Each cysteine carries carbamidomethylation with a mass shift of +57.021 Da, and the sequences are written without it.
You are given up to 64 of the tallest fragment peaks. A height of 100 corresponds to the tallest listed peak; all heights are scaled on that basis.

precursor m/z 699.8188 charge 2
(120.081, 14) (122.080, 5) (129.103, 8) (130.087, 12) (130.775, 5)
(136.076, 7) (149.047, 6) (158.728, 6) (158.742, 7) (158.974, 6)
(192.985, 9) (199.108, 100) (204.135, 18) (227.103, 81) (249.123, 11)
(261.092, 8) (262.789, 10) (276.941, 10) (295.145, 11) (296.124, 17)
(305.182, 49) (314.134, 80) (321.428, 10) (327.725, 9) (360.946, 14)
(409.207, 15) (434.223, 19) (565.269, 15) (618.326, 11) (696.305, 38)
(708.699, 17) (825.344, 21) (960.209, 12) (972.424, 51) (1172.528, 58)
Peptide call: PESIFEMMETGK, 99%
Calculated mass: 1397.6207 Da
Matched intensity: 78%
Backbone bonds with an ion: 9 of 11
Species: Homo sapiens
Order taken from the database: P1-E2, G11-K12
Assigned peaks: 120.081: immonium F | 129.103: y(1)-H2O | 130.087: y(1)-NH3 | 199.108: a(2) | 204.135: y(2) | 227.103: b(2) | 261.092: EM internal | 296.124: b(3)-H2O | 305.182: y(3) | 314.134: b(3) | 409.207: b(4)-H2O | 434.223: y(4) | 565.269: y(5) | 696.305: y(6) | 825.344: y(7) | 972.424: y(8) | 1172.528: y(10)

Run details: organism=Homo sapiens. Precursor fragmentation: HCD.